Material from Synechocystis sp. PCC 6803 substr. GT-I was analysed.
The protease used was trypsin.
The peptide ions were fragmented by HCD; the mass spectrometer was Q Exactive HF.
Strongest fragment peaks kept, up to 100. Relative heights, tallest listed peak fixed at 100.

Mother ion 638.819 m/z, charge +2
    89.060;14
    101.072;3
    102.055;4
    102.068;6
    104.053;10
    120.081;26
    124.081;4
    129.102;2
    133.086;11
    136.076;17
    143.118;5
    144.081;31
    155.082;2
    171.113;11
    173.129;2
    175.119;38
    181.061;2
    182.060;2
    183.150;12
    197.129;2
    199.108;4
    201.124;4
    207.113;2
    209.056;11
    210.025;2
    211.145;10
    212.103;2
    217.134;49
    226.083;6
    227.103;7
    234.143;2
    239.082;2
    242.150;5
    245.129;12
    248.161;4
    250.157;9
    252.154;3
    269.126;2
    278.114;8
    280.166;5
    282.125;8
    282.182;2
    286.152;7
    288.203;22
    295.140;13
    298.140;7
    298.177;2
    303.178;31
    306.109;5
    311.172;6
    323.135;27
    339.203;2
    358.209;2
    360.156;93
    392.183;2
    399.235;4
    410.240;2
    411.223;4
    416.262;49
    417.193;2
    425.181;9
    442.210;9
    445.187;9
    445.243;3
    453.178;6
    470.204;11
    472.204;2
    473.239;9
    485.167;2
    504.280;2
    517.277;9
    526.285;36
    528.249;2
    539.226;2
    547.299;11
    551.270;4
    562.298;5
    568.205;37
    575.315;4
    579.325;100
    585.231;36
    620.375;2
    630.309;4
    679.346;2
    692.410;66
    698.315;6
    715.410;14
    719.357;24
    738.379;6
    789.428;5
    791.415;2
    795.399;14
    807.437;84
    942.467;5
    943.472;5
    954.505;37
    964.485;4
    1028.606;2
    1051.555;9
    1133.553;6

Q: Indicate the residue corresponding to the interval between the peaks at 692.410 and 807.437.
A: The gap comes to 115.027. The residue that fits is aspartate (D), residue mass 115.027.

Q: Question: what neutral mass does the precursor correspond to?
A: 1275.623 Da, found by subtracting 1.00728 from the m/z and multiplying the difference by 2.

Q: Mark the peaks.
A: {"175.119": "y_1", "303.178": "y_2", "416.262": "y_3", "579.325": "y_4", "692.410": "y_5", "807.437": "y_6", "954.505": "y_7", "1051.555": "y_8", "526.285": "y_8²⁺", "226.083": "b_2", "323.135": "b_3", "470.204": "b_4", "585.231": "b_5", "698.315": "b_6", "286.152": "y_2-NH3", "399.235": "y_3-NH3", "562.298": "y_4-NH3", "789.428": "y_6-H2O", "517.277": "y_8-H2O²⁺", "209.056": "b_2-NH3", "306.109": "b_3-NH3", "453.178": "b_4-NH3", "568.205": "b_5-NH3", "295.140": "a_3", "442.210": "a_4", "630.309": "parent-NH3²⁺", "212.103": "NP internal", "217.134": "PF-CO internal", "242.150": "LQ internal", "245.129": "PF internal", "360.156": "PFD internal", "392.183": "DLY internal", "473.239": "PFDL internal", "101.072": "immonium Q", "120.081": "immonium F", "136.076": "immonium Y"}

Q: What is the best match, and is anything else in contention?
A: (-17.03)-QNPFDLYLQR, 99%

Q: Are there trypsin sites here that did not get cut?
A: Count: 0.